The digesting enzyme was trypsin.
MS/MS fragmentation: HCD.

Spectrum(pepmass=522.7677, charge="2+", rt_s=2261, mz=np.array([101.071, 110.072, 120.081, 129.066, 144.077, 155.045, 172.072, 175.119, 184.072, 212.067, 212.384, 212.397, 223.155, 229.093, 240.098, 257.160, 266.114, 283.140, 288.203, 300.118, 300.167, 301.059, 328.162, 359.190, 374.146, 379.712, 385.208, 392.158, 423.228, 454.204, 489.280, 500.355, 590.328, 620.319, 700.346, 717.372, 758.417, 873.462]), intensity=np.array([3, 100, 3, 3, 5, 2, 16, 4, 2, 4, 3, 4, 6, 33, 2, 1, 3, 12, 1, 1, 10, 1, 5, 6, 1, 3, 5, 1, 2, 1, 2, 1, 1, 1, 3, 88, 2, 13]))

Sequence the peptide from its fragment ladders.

Charge 2+ and m/z 522.7677 put the neutral mass of the precursor at 1043.521 Da.

Take water plus a proton (19.018) as the start and read the y series from the C-terminus:
y1 175.119: +156.101 = R
y2 288.203: +113.084 = L/I
y4 489.280: +201.077 = a mass that would fit N + S
y5 620.319: +131.039 = M
y6 717.372: +97.053 = P
y? 873.462: +156.090 = a mass that would fit R, or G + V
Whole peptide (MH+) minus the last y ion: 171.07 = a mass that would fit G + N

b ions, from the N-terminus, starting at a proton (1.007):
b? 172.072: +171.065 = a mass that would fit G + N
b? 229.093: +57.021 = G
b? 328.162: +99.069 = V

Partial sequence: [171.065 Da]GVPM[201.077 Da]LR. Leu and Ile weigh the same, so both are written L.

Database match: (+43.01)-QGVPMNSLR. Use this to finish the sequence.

171.065 = (+43.01)-Q (calculated 171.064)
201.077 = NS (calculated 201.075)
The peptide's calculated mass is 1043.518 Da.

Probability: 99%
Interpreted peaks: 717.372: y6 | 229.093: b2 | 172.072: b1 | 873.462: y8 | 300.167: a3 | 359.190: y6(2+) | 144.077: a1 | 328.162: b3 | 212.067: b2-NH3 | 175.119: y1 | 101.071: imm(Q) | 700.346: y6-NH3 | 489.280: y4 | 288.203: y2 | 620.319: y5